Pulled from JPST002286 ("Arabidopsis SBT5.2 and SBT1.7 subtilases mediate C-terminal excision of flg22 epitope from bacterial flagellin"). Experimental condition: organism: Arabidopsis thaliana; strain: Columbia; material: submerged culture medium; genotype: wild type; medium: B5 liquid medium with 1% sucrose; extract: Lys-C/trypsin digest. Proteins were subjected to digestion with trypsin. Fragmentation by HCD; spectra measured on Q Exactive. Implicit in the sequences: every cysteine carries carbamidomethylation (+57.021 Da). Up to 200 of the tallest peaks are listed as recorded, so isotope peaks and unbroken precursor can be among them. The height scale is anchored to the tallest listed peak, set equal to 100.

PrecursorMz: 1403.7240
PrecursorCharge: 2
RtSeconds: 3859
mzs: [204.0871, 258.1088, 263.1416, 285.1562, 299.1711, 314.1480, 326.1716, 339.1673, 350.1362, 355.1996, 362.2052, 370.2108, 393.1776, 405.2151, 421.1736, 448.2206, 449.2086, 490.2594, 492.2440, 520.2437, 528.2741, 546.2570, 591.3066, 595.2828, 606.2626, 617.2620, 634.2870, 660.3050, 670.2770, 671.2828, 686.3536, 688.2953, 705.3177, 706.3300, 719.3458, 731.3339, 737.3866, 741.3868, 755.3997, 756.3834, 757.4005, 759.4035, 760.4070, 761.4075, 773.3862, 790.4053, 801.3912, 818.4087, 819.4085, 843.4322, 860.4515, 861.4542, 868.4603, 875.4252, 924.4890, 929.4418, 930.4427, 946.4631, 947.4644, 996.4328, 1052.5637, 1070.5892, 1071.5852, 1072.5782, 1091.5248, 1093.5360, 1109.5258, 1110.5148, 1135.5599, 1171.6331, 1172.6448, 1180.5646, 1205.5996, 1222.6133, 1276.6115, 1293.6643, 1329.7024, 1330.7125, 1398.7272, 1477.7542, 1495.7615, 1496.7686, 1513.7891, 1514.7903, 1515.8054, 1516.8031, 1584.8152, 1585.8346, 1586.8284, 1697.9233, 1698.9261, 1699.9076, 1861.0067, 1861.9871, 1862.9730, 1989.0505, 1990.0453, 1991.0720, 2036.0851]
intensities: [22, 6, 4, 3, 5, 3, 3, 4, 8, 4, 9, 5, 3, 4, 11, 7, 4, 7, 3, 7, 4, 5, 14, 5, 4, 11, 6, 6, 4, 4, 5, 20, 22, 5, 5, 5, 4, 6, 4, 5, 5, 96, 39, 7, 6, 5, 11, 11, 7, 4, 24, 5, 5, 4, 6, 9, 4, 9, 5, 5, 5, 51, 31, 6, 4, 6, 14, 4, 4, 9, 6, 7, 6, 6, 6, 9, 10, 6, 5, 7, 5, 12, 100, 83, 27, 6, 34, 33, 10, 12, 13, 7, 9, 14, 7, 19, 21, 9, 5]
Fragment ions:
- 362.2052: y3
- 490.2594: y4
- 591.3066: y5
- 759.4035: y7
- 860.4515: y8
- 1070.5892: y10
- 1171.6331: y11
- 1329.7024: y13
- 1513.7891: y15
- 757.4005: y15++
- 1584.8152: y16
- 1697.9233: y17
- 1861.0067: y18
- 1989.0505: y20
- 258.1088: b3
- 421.1736: b4
- 520.2437: b5
- 634.2870: b6
- 705.3177: b7
- 818.4087: b8
- 875.4252: b9
- 946.4631: b10
- 1109.5258: b11
- 1222.6133: b12
- 1293.6643: b13
- 1477.7542: b15
- 741.3868: y7-H2O
- 843.4322: y8-NH3
- 1052.5637: y10-H2O
- 1398.7272: y14-H2O
- 1495.7615: y15-H2O
- 1496.7686: y15-NH3
- 617.2620: b6-NH3
- 688.2953: b7-NH3
- 801.3912: b8-NH3
- 929.4418: b10-NH3
- 1091.5248: b11-H2O
- 1205.5996: b12-NH3
- 1276.6115: b13-NH3
- 393.1776: a4
- 492.2440: a5
- 263.1416: int. YV
- 285.1562: int. VNA
- 299.1711: int. NAI
- 350.1362: int. GEY
- 405.2151: int. IGAY
- 448.2206: int. YVNA
- 449.2086: int. GEYV
- 760.4070: y7 13C
- 761.4075: y7 13C2
- 819.4085: b8 13C
- 861.4542: y8 13C
- 930.4427: b10-NH3 13C
- 947.4644: b10 13C
- 1071.5852: y10 13C
- 1172.6448: y11 13C
- 1330.7125: y13 13C
- 1514.7903: y15 13C
- 1515.8054: y15 13C2
- 1516.8031: y15 13C3
- 1698.9261: y17 13C
- 1990.0453: y20 13C
Proposed peptides:
1. AGEYVNAIGAYLAPSGTTPLTPATQSQK | probable, 90%
PTMs: none; Elemental formula: C124H196N32O42; Intensity explained: 79%; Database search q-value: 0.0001; Precursor neutral mass: 2805.433 Da; Stretches of unproven order: A1-E3, P14-S15, G16-T17, P19-L20, P22-A23, S26-K28